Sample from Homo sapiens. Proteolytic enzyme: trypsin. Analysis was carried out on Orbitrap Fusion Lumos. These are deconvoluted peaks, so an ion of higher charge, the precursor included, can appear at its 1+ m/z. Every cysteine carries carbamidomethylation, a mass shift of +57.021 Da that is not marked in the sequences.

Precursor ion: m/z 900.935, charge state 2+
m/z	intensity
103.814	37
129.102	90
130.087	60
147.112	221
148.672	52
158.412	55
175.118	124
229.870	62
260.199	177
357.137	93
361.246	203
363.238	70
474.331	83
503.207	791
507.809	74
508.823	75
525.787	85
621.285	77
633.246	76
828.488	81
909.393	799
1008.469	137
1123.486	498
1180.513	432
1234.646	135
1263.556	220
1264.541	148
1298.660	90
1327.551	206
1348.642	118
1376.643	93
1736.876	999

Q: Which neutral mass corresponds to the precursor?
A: M = (m/z − 1.00728) × 2 = 1799.855 Da.

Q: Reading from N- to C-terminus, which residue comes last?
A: Lysine (K)

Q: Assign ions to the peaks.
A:
147.112: y1 +K
260.199: y2 +L
361.246: y3 +T
474.331: y4 +I
1298.660: y12
503.207: b4
909.393: b8
1008.469: b9 +V
1123.486: b10 +D
1180.513: b11 +G
1327.551: b12 +M[Oxidation]
129.102: y1-H2O
130.087: y1-NH3
828.488: y8-CH4SO
1263.556: b12-CH4SO
1376.643: b13-CH4SO

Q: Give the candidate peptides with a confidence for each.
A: [Acetyl]-SCGRPPPDVDGM[Oxidation]ITLK
Confidence in the match: 99%
Next best: none found

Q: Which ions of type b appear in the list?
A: b4, b8, b9, b10, b11 and b12.

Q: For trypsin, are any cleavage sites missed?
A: No, none.

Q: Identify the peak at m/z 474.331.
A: That's y4 at m/z 474.331, in other words the last 4 residues (ITLK), charge 1+.

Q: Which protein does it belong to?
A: Serine/arginine-rich splicing factor 8 (SRSF8, Q9BRL6), residues 2 to 17.